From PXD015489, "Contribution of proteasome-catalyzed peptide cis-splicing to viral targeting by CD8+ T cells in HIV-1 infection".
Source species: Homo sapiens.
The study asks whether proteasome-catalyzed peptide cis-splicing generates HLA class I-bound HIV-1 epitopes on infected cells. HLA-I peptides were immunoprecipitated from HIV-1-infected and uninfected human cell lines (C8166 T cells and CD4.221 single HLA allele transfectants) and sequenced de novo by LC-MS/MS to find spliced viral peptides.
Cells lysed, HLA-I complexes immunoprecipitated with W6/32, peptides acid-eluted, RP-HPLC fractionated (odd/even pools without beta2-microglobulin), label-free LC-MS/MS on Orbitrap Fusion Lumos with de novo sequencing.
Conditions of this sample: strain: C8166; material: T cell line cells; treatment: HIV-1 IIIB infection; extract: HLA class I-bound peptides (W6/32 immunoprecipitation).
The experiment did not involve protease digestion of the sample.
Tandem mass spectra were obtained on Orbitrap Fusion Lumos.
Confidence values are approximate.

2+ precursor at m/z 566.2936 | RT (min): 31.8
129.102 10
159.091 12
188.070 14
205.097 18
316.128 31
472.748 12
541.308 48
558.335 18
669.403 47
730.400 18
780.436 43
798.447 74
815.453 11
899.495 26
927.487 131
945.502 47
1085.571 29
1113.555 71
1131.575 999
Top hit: REAALKEEW 99%
Modified residues: none; Monoisotopic mass: 1130.5720 Da; Error: +0.6 ppm; Matched intensity: 86%; Bond coverage: 4 of 8; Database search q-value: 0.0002; Protein match: Zinc finger protein 609 (ZNF609, O15014); Taxon: Homo sapiens; Precursor neutral mass: 1130.573 Da; Residues the ladder does not order: R1-L5
Assigned peaks: 159.091 immonium W, 205.097 y1, 316.128 y2-H2O, 541.308 b5, 669.403 b6, 780.436 b7-H2O, 798.447 b7, 899.495 a8, 927.487 b8, 1131.575 p